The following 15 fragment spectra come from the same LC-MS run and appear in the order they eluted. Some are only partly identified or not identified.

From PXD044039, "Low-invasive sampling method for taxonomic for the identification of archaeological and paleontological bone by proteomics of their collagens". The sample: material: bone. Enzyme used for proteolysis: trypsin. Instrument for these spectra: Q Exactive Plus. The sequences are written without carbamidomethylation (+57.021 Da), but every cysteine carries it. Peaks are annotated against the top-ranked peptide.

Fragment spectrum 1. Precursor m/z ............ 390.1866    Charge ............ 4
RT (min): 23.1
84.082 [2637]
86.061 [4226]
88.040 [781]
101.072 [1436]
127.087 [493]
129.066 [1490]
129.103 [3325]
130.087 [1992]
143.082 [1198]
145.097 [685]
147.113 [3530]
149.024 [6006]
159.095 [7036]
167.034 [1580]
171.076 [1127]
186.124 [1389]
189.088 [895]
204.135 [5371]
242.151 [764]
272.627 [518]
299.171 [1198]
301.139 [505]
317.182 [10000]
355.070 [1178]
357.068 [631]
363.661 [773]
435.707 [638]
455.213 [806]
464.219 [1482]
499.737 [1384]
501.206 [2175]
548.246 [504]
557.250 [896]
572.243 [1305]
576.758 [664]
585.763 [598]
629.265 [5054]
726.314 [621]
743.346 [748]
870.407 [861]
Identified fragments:
84.082: Imm-K-NH3
88.040: Imm-D
101.072: internal-AG-CO
129.066: internal-AG
129.103: y1-H2O+
130.087: y1-NH3+
143.082: internal-GP(+15.99)-CO
147.113: y1+
159.095: y3++
171.076: internal-GP(+15.99)
186.124: y2-H2O+
204.135: y2+
242.151: internal-P(+15.99)K
299.171: y3-H2O+
317.182: y3+
435.707: b9++
455.213: b10-H2O++
464.219: b10++
499.737: b11++
501.206: b5+
548.246: b12-H2O++
557.250: b12++
572.243: b6+
576.758: b13-H2O++
585.763: b13++
629.265: b7+
870.407: b9+
First choice: GDRGDAGP(+15.99)KGADGAP(+15.99)GK (confidence 70%); something unlisted (confidence 30%)

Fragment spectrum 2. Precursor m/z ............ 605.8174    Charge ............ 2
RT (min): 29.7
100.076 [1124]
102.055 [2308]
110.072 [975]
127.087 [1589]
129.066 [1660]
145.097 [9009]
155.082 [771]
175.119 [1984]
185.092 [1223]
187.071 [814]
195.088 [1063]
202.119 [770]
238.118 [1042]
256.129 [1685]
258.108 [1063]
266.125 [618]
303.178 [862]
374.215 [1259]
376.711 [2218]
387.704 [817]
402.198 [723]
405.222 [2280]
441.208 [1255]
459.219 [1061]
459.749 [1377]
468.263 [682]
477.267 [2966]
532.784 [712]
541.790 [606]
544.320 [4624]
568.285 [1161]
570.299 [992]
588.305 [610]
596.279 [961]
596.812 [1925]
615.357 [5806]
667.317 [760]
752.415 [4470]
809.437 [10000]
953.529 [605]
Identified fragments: none
First choice: no peptide assigned

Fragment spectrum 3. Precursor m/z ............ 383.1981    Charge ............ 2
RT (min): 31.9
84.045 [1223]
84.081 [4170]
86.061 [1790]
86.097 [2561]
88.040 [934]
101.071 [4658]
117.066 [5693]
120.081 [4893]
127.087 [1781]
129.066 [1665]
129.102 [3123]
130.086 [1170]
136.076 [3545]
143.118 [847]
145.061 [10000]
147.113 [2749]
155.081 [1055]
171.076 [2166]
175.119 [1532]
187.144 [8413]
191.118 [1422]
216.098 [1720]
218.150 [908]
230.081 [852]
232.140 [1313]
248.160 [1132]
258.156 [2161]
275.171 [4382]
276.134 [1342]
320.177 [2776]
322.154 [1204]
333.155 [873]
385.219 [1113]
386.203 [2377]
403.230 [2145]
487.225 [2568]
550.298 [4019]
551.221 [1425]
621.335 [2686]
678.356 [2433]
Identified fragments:
84.045: Imm-Q-NH3
84.081: Imm-K-NH3
101.071: Imm-Q
117.066: a2+
120.081: Imm-F
129.066: internal-GA
129.102: y1-H2O+
130.086: y1-NH3+
145.061: b2+
147.113: y1+
216.098: b3+
218.150: y2+
275.171: y3+
276.134: internal-FQ
333.155: internal-FQG
385.219: y4-H2O+
386.203: y4-NH3+
403.230: y4+
550.298: y5+
621.335: y6+
678.356: y7+
First choice: SGAFQGAK (confidence 99%)

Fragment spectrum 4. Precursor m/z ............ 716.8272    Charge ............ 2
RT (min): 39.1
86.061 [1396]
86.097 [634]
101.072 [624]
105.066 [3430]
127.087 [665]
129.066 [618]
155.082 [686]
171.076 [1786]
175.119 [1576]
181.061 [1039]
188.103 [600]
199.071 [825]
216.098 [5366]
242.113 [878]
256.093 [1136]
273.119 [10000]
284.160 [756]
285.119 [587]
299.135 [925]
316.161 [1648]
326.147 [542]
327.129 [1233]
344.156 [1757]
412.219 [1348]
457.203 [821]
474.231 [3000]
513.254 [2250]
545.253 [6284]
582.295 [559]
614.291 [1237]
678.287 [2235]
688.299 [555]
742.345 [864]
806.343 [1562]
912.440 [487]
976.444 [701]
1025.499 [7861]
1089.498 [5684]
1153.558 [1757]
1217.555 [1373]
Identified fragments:
86.097: Imm-L/I
101.072: Imm-Q
129.066: internal-GA
171.076: internal-P(+15.99)G
175.119: y1+
188.103: a2+
199.071: b2-NH3+
216.098: b2+
242.113: internal-GAP(+15.99)
256.093: b3-NH3+
273.119: b3+
284.160: internal-P(+15.99)GI
299.135: internal-GAP(+15.99)G
316.161: a4+
326.147: b4-H2O+
327.129: b4-NH3+
344.156: b4+
412.219: internal-P(+15.99)GIQ
457.203: b5+
474.231: y4+
513.254: y10-CH4SO++
545.253: y10++
614.291: y6-CH4SO+
678.287: y6+
742.345: y7-CH4SO+
806.343: y7+
976.444: y9+
1025.499: y10-CH4SO+
1089.498: y10+
1153.558: y12-CH4SO+
1217.555: y12+
First choice: SQGAP(+15.99)GIQGM(+15.99)P(+15.99)GER (confidence 35%); SQGAP(+15.99)GLQGM(+15.99)P(+15.99)GER (confidence 35%); something unlisted (confidence 30%)

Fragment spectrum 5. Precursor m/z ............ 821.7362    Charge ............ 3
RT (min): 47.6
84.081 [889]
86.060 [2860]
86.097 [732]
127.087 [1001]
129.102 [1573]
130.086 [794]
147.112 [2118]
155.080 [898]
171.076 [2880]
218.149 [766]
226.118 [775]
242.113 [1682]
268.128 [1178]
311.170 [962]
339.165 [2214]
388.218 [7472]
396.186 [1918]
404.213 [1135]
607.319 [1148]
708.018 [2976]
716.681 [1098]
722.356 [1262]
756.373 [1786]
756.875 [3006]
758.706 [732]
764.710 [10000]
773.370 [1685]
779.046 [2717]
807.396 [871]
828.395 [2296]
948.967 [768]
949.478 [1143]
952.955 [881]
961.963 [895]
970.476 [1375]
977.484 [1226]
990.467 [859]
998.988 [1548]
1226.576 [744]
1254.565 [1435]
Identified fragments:
84.081: Imm-K-NH3
129.102: y1-H2O+
130.086: y1-NH3+
147.112: y1+
218.149: y2+
226.118: b3+
404.213: y4+
948.967: y20++
First choice: GAPGEPGPQ(+0.98)GKPGKDGAPGFPGTEGAK selected as M+1 (confidence 60%); something unlisted (confidence 40%)

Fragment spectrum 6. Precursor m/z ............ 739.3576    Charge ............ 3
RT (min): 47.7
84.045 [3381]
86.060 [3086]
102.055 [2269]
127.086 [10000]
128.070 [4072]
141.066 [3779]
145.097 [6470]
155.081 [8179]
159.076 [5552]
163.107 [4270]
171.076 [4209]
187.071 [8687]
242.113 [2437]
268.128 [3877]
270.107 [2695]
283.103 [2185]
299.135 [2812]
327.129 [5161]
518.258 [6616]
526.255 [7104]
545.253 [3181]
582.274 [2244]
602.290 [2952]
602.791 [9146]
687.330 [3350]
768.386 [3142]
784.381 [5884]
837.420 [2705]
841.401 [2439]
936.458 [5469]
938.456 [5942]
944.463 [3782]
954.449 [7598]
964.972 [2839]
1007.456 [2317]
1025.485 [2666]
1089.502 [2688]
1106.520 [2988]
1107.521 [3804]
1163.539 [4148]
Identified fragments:
84.045: Imm-E-H2O
102.055: Imm-E
127.086: internal-GP-CO
155.081: internal-GP
159.076: a2+
171.076: internal-P(+15.99)G
187.071: b2+
242.113: internal-GP(+15.99)A
268.128: internal-GPP(+15.99)
270.107: b3-H2O+
299.135: internal-GP(+15.99)AG
327.129: b4-H2O+
518.258: y11++
582.274: b13-H2O++
687.330: y7+
784.381: y8+
841.401: y9+
936.458: y20++
938.456: y10+
964.972: y21++
1007.456: b11-H2O+
1106.520: b12-H2O+
1107.521: b12-H2O+ M+1
1163.539: b13-H2O+
First choice: GETGPAGRP(+15.99)GEVGPPGPP(+15.99)GP(+15.99)AGEK (confidence 25%); something unlisted (confidence 75%)

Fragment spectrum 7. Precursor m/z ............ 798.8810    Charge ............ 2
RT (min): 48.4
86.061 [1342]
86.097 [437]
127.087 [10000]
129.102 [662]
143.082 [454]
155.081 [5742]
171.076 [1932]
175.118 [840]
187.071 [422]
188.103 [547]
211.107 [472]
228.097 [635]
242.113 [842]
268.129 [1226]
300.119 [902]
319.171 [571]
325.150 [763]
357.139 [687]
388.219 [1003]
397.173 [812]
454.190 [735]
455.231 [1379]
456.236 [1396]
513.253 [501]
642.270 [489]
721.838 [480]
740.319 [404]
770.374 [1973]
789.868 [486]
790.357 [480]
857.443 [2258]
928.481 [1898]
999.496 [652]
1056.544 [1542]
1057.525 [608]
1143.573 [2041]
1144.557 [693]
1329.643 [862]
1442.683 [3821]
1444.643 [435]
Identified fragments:
86.097: Imm-L/I
127.087: a2+
143.082: internal-AA
155.081: b2+
171.076: internal-P(+15.99)G
175.118: y1+
187.071: internal-GE
211.107: internal-PP(+15.99)
268.129: b3+
300.119: internal-P(+15.99)GE
319.171: y3+
325.150: b4+
397.173: internal-PP(+15.99)GE
454.190: b5+
456.236: y10-NH3++
740.319: b9+
770.374: y17++
857.443: y9+
928.481: y10+
1056.544: y12+
1143.573: y13+
1329.643: y15+
1442.683: y16+
First choice: GPP(+15.99)GESGAAGPTGP(+15.99)IGSR (confidence 35%); GPP(+15.99)GESGAAGP(+15.99)TGPIGSR (confidence 35%); something unlisted (confidence 30%)

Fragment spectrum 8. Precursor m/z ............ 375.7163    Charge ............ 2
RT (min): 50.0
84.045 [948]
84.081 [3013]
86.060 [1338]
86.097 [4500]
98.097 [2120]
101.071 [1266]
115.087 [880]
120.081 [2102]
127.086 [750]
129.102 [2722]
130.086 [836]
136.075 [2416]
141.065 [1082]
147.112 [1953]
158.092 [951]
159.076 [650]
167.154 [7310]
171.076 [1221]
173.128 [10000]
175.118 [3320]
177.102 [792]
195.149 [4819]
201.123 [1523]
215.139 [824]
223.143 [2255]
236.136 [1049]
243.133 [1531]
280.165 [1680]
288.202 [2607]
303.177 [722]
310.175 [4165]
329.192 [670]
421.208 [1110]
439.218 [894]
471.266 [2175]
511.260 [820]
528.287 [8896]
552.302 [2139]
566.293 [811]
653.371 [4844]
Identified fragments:
158.092: y1-NH3+
175.118: y1+
236.136: b3-H2O+
329.192: y3+
653.371: y7+
First choice: PVGPAGPR (confidence 45%); something unlisted (confidence 55%)

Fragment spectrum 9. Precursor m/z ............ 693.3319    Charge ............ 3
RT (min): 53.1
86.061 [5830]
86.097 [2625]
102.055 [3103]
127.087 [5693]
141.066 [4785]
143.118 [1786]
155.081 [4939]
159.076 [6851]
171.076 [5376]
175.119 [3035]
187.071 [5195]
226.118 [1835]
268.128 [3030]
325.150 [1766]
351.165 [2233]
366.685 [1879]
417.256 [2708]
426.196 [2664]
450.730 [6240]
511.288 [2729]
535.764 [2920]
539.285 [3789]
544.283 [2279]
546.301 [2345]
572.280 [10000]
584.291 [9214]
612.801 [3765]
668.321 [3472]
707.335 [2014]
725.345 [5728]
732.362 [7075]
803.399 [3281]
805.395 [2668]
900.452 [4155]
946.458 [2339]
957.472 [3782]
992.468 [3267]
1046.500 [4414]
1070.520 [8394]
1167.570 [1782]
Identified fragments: none
First choice: no confident match

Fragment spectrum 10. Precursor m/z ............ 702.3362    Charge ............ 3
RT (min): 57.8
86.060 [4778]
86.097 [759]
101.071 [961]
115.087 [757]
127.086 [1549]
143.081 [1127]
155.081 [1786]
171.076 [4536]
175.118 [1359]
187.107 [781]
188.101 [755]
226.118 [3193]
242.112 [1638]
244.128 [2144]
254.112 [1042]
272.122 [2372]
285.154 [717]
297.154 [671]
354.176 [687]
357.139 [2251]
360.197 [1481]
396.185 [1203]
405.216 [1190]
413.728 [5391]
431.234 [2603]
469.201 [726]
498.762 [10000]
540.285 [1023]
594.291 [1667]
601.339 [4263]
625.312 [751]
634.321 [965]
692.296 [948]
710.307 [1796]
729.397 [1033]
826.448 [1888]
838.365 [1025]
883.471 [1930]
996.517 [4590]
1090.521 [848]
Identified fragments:
86.097: Imm-L/I
101.071: a2+
127.086: internal-PG-CO
143.081: internal-GP(+15.99)-CO
155.081: internal-PG
171.076: internal-GP(+15.99)
175.118: y1+
226.118: b3+
242.112: internal-GP(+15.99)A
254.112: internal-P(+15.99)GT-H2O
272.122: internal-P(+15.99)GT
297.154: internal-APGA
354.176: b5+
357.139: internal-ADGP(+15.99)
360.197: y3+
396.185: internal-P(+15.99)GPQ
405.216: y8-NH3++
413.728: y8++
431.234: y4+
469.201: b6+
498.762: y10++
540.285: y11-H2O++
601.339: y6+
625.312: y13-H2O++
634.321: y13++
692.296: b9-H2O+
710.307: b9+
729.397: y7+
826.448: y8+
838.365: b11+
883.471: y9+
996.517: y10+
First choice: GAPGADGP(+15.99)AGAP(+15.99)GTP(+15.99)GPQGIAGQR (confidence 60%); GAP(+15.99)GADGPAGAP(+15.99)GTP(+15.99)GPQGIAGQR (confidence 10%); something unlisted (confidence 30%)

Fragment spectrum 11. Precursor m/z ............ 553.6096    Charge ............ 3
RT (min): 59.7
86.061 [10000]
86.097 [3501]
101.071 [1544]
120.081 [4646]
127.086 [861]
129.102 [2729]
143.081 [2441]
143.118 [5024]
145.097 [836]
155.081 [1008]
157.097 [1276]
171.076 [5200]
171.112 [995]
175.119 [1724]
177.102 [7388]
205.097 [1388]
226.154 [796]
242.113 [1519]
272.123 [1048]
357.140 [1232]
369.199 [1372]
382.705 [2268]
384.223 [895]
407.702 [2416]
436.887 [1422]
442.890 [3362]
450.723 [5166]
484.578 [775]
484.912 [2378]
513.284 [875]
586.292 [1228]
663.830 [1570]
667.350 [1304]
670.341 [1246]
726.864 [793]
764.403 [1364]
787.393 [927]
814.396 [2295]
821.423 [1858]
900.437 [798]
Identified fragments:
120.081: Imm-F
175.119: y1+
177.102: a2+
205.097: b2+
484.578: y16+++
484.912: y16+++ M+1
586.292: y6+
First choice: GFPGSDGVAGPKGPAGER selected as M+3 (confidence 45%); something unlisted (confidence 55%)

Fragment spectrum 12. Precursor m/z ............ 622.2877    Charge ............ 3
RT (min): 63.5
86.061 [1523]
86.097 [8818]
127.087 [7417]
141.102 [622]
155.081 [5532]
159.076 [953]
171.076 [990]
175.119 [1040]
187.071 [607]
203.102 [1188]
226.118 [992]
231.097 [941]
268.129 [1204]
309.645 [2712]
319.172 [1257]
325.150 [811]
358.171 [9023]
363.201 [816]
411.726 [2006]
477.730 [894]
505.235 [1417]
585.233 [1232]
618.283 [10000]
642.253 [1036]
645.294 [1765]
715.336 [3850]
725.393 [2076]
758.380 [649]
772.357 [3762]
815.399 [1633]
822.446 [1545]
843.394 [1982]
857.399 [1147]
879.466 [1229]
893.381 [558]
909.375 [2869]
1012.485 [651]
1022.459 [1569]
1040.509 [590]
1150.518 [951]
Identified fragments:
86.097: Imm-L/I
127.087: a2+
155.081: b2+
159.076: internal-GE-CO
171.076: internal-P(+15.99)G
175.119: y1+
187.071: internal-GE
226.118: internal-AGP
268.129: b3+
309.645: y6++
319.172: y3+
325.150: b4+
358.171: y7++
505.235: y5+
585.233: b6+
618.283: y6+
642.253: b7+
715.336: y7+
772.357: y8+
843.394: y9+
909.375: b10+
1022.459: b11+
1150.518: b13+
First choice: GPP(+15.99)GP(+15.99)M(+15.99)GPP(+15.99)GLAGPP(+15.99)GESGR (confidence 60%); something unlisted (confidence 40%)

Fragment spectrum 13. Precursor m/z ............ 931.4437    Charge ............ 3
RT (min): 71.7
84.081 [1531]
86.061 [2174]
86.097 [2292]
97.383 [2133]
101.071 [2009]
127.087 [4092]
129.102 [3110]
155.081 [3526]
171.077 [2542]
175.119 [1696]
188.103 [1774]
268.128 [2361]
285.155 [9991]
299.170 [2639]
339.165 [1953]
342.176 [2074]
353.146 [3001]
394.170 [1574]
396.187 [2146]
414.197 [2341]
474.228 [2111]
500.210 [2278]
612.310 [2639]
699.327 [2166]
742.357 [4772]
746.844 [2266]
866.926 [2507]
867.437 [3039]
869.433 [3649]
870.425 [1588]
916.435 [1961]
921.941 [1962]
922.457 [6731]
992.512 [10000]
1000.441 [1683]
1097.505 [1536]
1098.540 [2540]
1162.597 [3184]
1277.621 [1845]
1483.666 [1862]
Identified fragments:
84.081: Imm-K-NH3
86.097: Imm-L/I
101.071: Imm-Q
175.119: y1+
474.228: y4+
742.357: y16++
916.435: y9+
1098.540: y23++
First choice: GEQGPAGPP(+15.99)GFQGLPGPSGTAGEAGKP(+15.99)GER (confidence 35%); something unlisted (confidence 65%)

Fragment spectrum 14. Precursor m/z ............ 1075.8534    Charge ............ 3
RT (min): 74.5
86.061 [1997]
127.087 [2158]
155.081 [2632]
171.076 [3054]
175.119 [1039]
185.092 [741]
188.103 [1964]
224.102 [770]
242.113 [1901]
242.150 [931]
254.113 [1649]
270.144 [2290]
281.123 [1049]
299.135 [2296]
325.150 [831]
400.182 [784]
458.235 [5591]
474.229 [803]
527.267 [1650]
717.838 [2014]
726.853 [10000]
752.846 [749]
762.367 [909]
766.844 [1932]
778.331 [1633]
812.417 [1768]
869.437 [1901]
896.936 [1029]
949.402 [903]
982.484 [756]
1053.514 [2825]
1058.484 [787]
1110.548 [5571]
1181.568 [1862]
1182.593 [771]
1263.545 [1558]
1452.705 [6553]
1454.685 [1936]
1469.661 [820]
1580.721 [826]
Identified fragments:
127.087: a2+
155.081: b2+
171.076: internal-P(+15.99)G
175.119: y1+
185.092: internal-PS
224.102: b3-H2O+
242.113: b3+
242.150: internal-IGA
270.144: internal-P(+15.99)GV
281.123: b4-H2O+
299.135: b4+
325.150: internal-GPP(+15.99)G
400.182: internal-P(+15.99)GTAG
458.235: y4+
527.267: y11++
717.838: y16-H2O++
726.853: y16++
762.367: y17++
766.844: b17++
778.331: b9+
812.417: y8+
869.437: y9+
949.402: b11+
1053.514: y11+
1058.484: b24++
1110.548: y12+
1181.568: y13+
1263.545: b14+
1452.705: y16+
First choice: GPSGPP(+15.99)GPDGNKGEP(+15.99)GVIGAP(+15.99)GTAGPSGPSGIPGER (confidence 20%); GPSGPP(+15.99)GPDGNKGEP(+15.99)GVLGAP(+15.99)GTAGPSGPSGLPGER (confidence 20%); something unlisted (confidence 60%)

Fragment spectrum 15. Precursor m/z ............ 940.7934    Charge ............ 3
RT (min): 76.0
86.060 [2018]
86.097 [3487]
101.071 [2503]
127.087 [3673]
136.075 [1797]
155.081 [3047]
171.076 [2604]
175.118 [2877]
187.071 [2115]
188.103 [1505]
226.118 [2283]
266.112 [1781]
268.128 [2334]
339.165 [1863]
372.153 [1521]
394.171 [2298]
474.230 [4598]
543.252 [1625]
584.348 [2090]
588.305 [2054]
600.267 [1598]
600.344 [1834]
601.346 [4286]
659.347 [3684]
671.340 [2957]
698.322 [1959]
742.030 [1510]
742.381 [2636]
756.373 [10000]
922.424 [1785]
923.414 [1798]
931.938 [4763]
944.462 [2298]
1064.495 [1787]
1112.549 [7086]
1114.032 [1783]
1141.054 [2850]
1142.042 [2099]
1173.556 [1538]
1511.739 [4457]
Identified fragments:
86.097: Imm-L/I
101.071: Imm-Q
127.087: internal-GP-CO
155.081: internal-GP
171.076: internal-P(+15.99)G
175.118: y1+
187.071: b2+
226.118: internal-GPA
268.128: internal-GPP(+15.99)
339.165: internal-AGPP(+15.99)
372.153: b4+
474.230: y4+
543.252: internal-PP(+15.99)GFQ
659.347: y6+
671.340: y14++
756.373: y16++
1112.549: y23++
1141.054: y24++
1511.739: y16+
First choice: GEQGPAGPP(+15.99)GFQGIP(+15.99)GPAGTAGEVGKP(+15.99)GER (confidence 20%); GEQGPAGPP(+15.99)GFQGLP(+15.99)GPAGTAGEVGKP(+15.99)GER (confidence 20%); something unlisted (confidence 60%)